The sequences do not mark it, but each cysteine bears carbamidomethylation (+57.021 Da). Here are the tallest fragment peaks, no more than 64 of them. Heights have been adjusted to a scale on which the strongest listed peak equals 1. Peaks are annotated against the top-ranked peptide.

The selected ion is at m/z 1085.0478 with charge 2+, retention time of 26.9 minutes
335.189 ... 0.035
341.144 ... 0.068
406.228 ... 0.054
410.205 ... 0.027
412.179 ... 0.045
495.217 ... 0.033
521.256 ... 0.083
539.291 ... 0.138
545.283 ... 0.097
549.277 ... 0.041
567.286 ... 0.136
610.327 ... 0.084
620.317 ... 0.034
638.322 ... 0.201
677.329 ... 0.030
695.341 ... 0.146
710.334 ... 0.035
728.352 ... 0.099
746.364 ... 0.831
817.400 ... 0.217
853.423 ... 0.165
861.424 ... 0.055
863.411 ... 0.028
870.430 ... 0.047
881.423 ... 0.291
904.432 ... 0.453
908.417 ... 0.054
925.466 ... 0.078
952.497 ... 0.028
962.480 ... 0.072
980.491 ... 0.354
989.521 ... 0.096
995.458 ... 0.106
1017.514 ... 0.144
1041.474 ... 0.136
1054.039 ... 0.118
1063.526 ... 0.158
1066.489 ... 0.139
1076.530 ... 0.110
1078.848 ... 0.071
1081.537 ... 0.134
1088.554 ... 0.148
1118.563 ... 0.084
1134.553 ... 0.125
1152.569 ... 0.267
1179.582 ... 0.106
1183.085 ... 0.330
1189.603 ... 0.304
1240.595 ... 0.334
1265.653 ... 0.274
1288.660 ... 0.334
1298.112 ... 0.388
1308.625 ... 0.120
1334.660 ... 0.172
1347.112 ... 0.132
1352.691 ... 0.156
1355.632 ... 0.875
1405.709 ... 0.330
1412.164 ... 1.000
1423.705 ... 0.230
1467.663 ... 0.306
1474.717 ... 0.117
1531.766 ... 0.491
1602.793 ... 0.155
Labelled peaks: 335.189 y3 | 341.144 internal-PQD | 406.228 y4 | 412.179 internal-APQD | 521.256 y5 | 539.291 a6 | 549.277 b6-H2O | 567.286 b6 | 610.327 a7 | 620.317 b7-H2O | 638.322 b7 | 677.329 b8-H2O | 695.341 b8 | 728.352 y7-H2O | 746.364 y7 | 817.400 y8 | 853.423 a9 | 861.424 y17-H2O++ | 863.411 b9-H2O | 870.430 y17++ | 881.423 b9 | 904.432 y9 | 952.497 a10 | 962.480 b10-H2O | 980.491 b10 | 1017.514 y10 | 1063.526 b11-H2O | 1076.530 p-NH3++ | 1081.537 b11 | 1088.554 y11 | 1134.553 b12-H2O | 1152.569 b12 | 1189.603 y12 | 1265.653 b13 | 1288.660 y13 | 1352.691 b14 | 1405.709 b15-H2O | 1531.766 y15 | 1602.793 y16
Best candidate: ATLSGHAGWVTAISAPQDATSK, probability 0.99
Formula: C94H149N27O32; Theoretical neutral mass: 2168.0862 Da; Mass error: -2.4 ppm; Explained intensity: 57%; Backbone bonds with an ion: 14 of 21; From protein: Guanine nucleotide-binding protein subunit beta-like protein (PPAR00522_LOCUS1000, A0A7S0UK89); Precursor neutral mass: 2168.081 Da; Stretches of unproven order: A1-G5, P16-Q17, T20-K22

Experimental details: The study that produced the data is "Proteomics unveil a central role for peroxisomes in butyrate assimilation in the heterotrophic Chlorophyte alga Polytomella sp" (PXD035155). Organism(s): Polytomella sp. SAG 198.80. Sample details: strain: SAG 198.80; material: cells; medium: HBP medium with butyrate (1 gC/L); time: exponential growth phase. Cleaved with trypsin. Instrument used: Q Exactive HF.